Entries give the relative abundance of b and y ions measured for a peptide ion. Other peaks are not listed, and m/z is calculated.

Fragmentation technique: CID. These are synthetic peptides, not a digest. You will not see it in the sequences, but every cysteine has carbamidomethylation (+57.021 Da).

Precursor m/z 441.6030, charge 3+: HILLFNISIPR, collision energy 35
472.288/100.0 <y4>
426.261/72.0 <b7^2>
738.430/42.0 <b6>
364.234/27.0 <b3>
423.745/25.0 <y7^2>
369.719/22.0 <b6^2>
385.256/20.0 <y3>
469.777/17.0 <b8^2>
272.172/12.0 <y2>
477.318/10.0 <b4>
585.372/10.0 <y5>
624.387/8.0 <b5>
293.190/7.0 <y5^2>
350.211/7.0 <y6^2>
312.697/4.0 <b5^2>
526.319/4.0 <b9^2>
175.119/2.0 <y1>
236.648/2.0 <y4^2>
239.163/2.0 <b4^2>
699.415/1.0 <y6>

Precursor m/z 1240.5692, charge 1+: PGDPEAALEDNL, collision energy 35
995.432/100.0 <b10>
971.468/83.0 <y9>
880.405/51.0 <b9>
1109.475/43.0 <b11>
751.362/39.0 <b8>
638.278/27.0 <b7>
567.241/16.0 <b6>
496.204/9.0 <b5>
745.373/6.0 <y7>
1086.495/3.0 <y10>
603.298/2.0 <y5>
674.336/2.0 <y6>
1143.516/1.0 <y11>

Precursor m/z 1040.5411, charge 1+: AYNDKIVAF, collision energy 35
875.462/100.0 <b8>
804.425/73.0 <b7>
705.357/57.0 <b6>
592.273/13.0 <b5>
464.178/7.0 <b4>
577.371/3.0 <y5>
806.441/3.0 <y7>
349.151/2.0 <b3>

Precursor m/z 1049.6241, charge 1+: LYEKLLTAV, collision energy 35
932.545/100.0 <b8>
861.508/43.0 <b7>
760.460/37.0 <b6>
647.376/16.0 <b5>
534.292/5.0 <b4>
406.197/3.0 <b3>
644.434/3.0 <y6>
516.339/2.0 <y5>
773.477/2.0 <y7>

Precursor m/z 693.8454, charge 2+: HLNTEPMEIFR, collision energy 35
1136.541/100.0 <y9>
792.407/58.0 <y6>
251.150/26.0 <b2>
1022.498/25.0 <y8>
595.283/23.0 <b5>
1249.625/13.0 <y10>
921.450/12.0 <y7>
435.271/6.0 <y3>
952.419/5.0 <b8>
365.193/4.0 <b3>
606.790/4.0 <b10^2>
348.181/3.0 <y5^2>
466.241/3.0 <b4>
1065.503/3.0 <b9>
1212.572/3.0 <b10>
322.187/2.0 <y2>
396.707/2.0 <y6^2>
564.314/2.0 <y4>
625.316/2.0 <y10^2>
533.255/1.0 <b9^2>
823.377/1.0 <b7>

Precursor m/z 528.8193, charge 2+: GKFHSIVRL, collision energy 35
587.388/100.0 <y5>
724.446/99.0 <y6>
500.355/91.0 <y4>
436.261/74.0 <y7^2>
463.272/54.0 <b8^2>
871.515/45.0 <y7>
470.251/39.0 <b4>
333.192/24.0 <b3>
362.727/19.0 <y6^2>
186.124/16.0 <b2>
387.271/16.0 <y3>
288.203/15.0 <y2>
670.367/9.0 <b6>
250.681/8.0 <y4^2>
769.436/7.0 <b7>
557.283/6.0 <b5>
925.537/4.0 <b8>
385.221/2.0 <b7^2>

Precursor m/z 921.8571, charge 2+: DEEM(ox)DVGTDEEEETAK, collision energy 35
1108.464/100.0 <y10>
735.250/39.0 <b6>
1051.443/12.0 <y9>
1207.532/11.0 <y11>
799.822/10.0 <y14^2>
950.395/10.0 <y8>
636.182/9.0 <b5>
1322.559/9.0 <y12>
792.272/6.0 <b7>
374.119/5.0 <b3>
835.368/5.0 <y7>
893.319/5.0 <b8>
521.155/4.0 <b4>
577.283/4.0 <y5>
706.325/4.0 <y6>
1137.389/3.0 <b10>
1524.517/3.0 <b13>
319.198/2.0 <y3>
448.240/2.0 <y4>
864.344/2.0 <y15^2>
1008.346/2.0 <b9>
1266.431/2.0 <b11>
1395.474/2.0 <b12>
1469.595/2.0 <y13>
1625.564/2.0 <b14>
1696.601/2.0 <b15>
554.736/1.0 <y10^2>
604.270/1.0 <y11^2>